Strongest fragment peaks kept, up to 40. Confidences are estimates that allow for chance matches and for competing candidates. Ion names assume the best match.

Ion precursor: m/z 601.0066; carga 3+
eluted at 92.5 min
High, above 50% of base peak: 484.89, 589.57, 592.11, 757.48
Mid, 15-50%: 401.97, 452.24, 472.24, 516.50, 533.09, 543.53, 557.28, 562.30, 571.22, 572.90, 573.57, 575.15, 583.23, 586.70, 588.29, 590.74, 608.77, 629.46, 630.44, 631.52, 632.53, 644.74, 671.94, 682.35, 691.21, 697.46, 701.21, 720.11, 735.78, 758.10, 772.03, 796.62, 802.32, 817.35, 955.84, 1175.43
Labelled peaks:
629.46 → y5
632.53 → y11(2+)
533.09 → y14(3+) +YGI
586.70 → b11(2+)
644.74 → b12(2+) +D
701.21 → b13(2+) +I
757.48 → b14(2+) +L
Ranked matches:
- GFYGIEHALALDILIR	tentative

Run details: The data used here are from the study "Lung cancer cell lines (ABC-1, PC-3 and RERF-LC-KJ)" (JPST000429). Origin (species): Homo sapiens. Sample conditions: strain: PC-3; material: cells; health: lung adenocarcinoma. Proteolytic enzyme: trypsin. These are CID spectra acquired on LTQ Orbitrap. MS2 resolution: low (0.5 m/z tolerance).